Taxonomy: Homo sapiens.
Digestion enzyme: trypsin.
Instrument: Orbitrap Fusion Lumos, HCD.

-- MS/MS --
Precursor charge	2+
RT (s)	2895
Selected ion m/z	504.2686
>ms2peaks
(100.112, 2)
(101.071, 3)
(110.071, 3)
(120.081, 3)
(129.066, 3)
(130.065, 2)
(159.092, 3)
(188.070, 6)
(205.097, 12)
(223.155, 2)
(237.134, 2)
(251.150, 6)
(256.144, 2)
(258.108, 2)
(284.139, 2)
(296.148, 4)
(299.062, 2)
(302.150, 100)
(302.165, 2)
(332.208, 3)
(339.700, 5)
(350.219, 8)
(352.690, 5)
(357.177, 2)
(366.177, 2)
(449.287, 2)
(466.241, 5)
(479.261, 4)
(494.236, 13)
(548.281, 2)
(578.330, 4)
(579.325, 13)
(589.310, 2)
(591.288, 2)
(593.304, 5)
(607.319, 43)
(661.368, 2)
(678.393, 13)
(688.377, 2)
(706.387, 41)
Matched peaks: 302.150 y_2, 607.319 b_6, 706.387 b_7, 678.393 a_7, 494.236 b_5, 579.325 a_6, 205.097 y_1, 350.219 internal VHL, 251.150 internal HL, 466.241 a_5, 479.261 internal EVHL, 110.071 imm(H), 129.066 b_2, 101.071 a_2, 159.092 imm(W), 366.177 internal EVH, 258.108 b_3, 688.377 b_7-H2O, 449.287 internal VHLV, 357.177 b_4, 237.134 internal VH, 284.139 y_2-H2O, 589.310 b_6-H2O, 223.155 internal HL-CO
Leading candidate: GAEVHLVPW
Certainty: 99%
PTMs: none
Formula: C48H70N12O12
Calculated monoisotopic mass: 1006.5236 Da
Intensity explained: 85%
Bonds covered: 7 of 8
Precursor neutral mass: 1006.523 Da
Cleavage: one end was not made by the enzyme